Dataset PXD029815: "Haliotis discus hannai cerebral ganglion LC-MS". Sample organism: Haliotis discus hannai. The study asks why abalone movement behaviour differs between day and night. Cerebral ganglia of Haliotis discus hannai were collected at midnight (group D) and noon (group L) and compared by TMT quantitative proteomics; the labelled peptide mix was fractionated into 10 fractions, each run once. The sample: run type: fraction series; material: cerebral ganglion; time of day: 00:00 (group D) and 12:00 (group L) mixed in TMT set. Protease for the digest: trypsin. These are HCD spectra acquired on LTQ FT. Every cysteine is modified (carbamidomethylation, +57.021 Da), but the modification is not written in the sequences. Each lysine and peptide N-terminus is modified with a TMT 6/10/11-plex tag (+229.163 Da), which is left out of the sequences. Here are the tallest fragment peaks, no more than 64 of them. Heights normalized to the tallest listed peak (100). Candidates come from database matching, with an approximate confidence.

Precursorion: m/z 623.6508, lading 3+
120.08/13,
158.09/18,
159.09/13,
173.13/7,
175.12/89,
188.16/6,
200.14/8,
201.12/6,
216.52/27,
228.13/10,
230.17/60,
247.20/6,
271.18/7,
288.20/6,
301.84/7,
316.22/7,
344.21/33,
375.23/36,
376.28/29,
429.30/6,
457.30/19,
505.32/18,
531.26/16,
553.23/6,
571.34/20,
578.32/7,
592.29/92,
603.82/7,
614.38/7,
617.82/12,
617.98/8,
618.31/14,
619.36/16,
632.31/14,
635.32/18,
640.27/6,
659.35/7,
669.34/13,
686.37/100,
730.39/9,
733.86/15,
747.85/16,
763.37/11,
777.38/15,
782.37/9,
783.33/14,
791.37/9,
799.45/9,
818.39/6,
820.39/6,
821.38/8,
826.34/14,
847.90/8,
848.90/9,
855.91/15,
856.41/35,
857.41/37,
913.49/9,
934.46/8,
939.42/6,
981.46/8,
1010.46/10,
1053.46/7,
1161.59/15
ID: NLNDLNLGEMESLR and a sodium ion in place of a proton (+21.982 Da), position not fixed by the fragments
Match probability: 90%
What each peak is:
158.09 y1-NH3
173.13 internal SL-CO
175.12 y1
200.14 internal LN-CO
201.12 internal SL
228.13 internal LN
230.17 whole tag
271.18 y2-NH3
288.20 y2
316.22 a1
344.21 b1
375.23 y3
429.30 a2
457.30 b2
571.34 b3
592.29 y10++
617.98 p-NH3+++
618.31 p-NH3+++ isotope
635.32 y5
669.34 b4-NH3
686.37 b4
763.37 y13++
799.45 b5
826.34 y7-NH3
913.49 b6
939.42 y8-NH3
1053.46 y9-NH3